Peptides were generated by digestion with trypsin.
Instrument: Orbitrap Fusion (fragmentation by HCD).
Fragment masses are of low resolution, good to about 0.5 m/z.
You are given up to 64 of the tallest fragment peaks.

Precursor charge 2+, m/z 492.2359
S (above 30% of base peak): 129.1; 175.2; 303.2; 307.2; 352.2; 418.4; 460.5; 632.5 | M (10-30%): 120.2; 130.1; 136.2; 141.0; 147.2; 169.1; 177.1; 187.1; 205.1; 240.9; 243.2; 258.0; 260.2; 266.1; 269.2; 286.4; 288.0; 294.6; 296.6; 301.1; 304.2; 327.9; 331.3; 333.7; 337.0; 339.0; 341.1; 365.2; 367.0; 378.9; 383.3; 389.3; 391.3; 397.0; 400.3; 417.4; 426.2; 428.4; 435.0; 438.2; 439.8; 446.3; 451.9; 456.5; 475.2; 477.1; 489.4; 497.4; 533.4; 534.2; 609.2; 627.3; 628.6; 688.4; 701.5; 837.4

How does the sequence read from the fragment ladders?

With a charge of 2+, the precursor at m/z 492.2359 amounts to 982.457 Da as a neutral molecule.

y-ion ladder, read starting at the C-terminus, from H2O plus a proton (19.018):
y1 175.2: +156.2 = R
y2 303.2: +128.0 = K/Q
y3 418.4: +115.2 = D
y4 533.4: +115.0 = D
y5 632.5: +99.1 = V
The last y ion falls 351.0 short of MH+, which corresponds to a stretch of undetermined residues

b series from the N-terminal end, starting value H+ (1.007):
b2 205.1: +204.1 = a gap that could be F + G, or G + M(+15.99)
b3 352.2: +147.1 = F

Result: <gap 204.1>FVDD(K/Q)R, incomplete where a mass is shown.

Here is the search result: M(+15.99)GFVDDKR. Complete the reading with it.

204.1: M(+15.99)G, 204.057 by calculation
Peptide mass: 982.454 Da (calculated).

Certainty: 99%
Ion assignments:
mz,ion
303.2,y2
632.5,y5
352.2,b3
175.2,y1
418.4,y3
400.3,y3-H2O
533.4,y4
205.1,b2
177.1,a2
187.1,b2-H2O